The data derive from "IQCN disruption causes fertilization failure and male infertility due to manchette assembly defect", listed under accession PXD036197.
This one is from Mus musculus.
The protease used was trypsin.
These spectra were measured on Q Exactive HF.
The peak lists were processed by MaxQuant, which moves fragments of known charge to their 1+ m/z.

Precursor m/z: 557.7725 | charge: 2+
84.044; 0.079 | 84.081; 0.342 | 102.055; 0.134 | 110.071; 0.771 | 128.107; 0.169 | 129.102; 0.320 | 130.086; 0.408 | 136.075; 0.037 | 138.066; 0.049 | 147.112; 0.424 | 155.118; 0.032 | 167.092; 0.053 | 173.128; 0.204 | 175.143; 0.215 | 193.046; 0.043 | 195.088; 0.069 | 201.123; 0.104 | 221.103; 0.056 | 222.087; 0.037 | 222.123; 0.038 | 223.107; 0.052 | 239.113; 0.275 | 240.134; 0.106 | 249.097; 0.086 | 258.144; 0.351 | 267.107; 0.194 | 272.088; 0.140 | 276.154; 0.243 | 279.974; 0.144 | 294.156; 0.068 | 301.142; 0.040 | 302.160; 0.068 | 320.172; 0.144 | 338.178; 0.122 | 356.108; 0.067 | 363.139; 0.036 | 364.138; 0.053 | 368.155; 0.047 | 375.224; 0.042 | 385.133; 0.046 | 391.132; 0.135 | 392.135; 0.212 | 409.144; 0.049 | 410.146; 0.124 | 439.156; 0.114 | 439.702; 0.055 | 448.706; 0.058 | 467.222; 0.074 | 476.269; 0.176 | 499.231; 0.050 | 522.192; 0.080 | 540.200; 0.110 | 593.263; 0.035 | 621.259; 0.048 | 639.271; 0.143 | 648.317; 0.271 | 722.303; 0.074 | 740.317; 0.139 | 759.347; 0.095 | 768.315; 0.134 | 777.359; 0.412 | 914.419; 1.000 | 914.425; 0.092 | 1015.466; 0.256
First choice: VTHEGDTVEK
Confidence in the match: 99%
Mods: none | Intensity explained: 74% | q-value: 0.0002 | Peptide ends: one end was not made by the enzyme
Interpreted peaks: 914.419 = y8 | 110.071 = immonium H | 147.112 = y1 | 777.359 = y7 | 130.086 = y1-NH3 | 258.144 = y2-H2O | 84.081 = immonium K-NH3 | 129.102 = y1-H2O | 239.113 = int(TH) | 648.317 = y6 | 1015.466 = y9 | 276.154 = y2 | 173.128 = a2 | 267.107 = int(HE) | 476.269 = y4 | 320.172 = b3-H2O | 639.271 = b6 | 740.317 = b7 | 102.055 = immonium E | 338.178 = b3 | 439.156 = int(HEGD) | 201.123 = b2 | 759.347 = y7-H2O | 249.097 = int(HE-H2O) | 84.044 = immonium E-H2O | 467.222 = b4 | 722.303 = b7-H2O | 448.706 = y8-H2O^2 | 221.103 = int(TH-H2O) | 499.231 = y9-H2O^2 | 621.259 = b6-H2O | 368.155 = int(THE) | 375.224 = y3